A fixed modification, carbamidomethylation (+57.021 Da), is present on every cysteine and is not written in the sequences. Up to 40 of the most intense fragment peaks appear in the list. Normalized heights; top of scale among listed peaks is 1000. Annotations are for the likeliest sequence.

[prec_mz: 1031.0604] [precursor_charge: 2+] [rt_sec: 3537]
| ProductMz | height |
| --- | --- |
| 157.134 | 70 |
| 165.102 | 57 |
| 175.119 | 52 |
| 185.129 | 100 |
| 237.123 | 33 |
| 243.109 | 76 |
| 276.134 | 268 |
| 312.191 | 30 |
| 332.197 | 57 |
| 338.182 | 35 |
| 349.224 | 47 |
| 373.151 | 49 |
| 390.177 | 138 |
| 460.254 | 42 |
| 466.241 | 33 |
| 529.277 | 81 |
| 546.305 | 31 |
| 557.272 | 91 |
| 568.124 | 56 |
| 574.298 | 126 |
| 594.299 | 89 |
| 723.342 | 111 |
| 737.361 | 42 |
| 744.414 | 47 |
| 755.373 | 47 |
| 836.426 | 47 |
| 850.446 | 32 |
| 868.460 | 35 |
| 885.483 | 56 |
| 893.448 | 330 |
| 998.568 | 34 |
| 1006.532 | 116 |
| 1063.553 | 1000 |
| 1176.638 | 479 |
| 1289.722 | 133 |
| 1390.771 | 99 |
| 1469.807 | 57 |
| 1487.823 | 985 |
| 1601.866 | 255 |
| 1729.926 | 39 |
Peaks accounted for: y9 1063.553 | y13 1487.823 | y10 1176.638 | y7 893.448 | FQ internal 276.134 | y14 1601.866 | FQN internal 390.177 | y11 1289.722 | b5 574.298 | y8 1006.532 | y5 723.342 | b2 185.129 | y12 1390.771 | b5-17 557.272 | y4 594.299 | QN internal 243.109 | a2 157.134 | b3 332.197 | y13-18 1469.807 | b8 885.483 | y1 175.119 | b7-17 755.373 | y13(2+) 744.414 | y6 836.426 | b4 460.254 | y15 1729.926 | y2 338.182 | b8-17 868.460 | b9 998.568 | y3 466.241 | a5 546.305 | PTL internal 312.191
Potential peptides:
#1 AIFQNPTLIGLGIEQQYR: near certain, 99%
Modified residues: none; Chemical formula: C94H149N25O27; Monoisotopic mass: 2060.1055 Da; Precursor error: +0.4 ppm; Bond coverage: 16 of 17; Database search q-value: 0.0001; Residues the ladder does not order: A1-I2

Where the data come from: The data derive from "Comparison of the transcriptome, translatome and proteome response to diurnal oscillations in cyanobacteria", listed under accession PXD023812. Species of origin: Synechocystis sp. PCC 6803 substr. GT-I. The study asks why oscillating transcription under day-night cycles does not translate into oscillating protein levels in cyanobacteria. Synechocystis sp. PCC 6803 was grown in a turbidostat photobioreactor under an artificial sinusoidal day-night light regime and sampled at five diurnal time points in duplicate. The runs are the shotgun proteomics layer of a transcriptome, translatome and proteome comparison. Sample details: strain: PCC 6803 substrain GT-I; material: cells; medium: BG-11; setting: turbidostat photobioreactor, artificial day-night light regime, 7% CO2. Digestion: trypsin. Spectra were acquired by HCD fragmentation; the instrument was Q Exactive HF.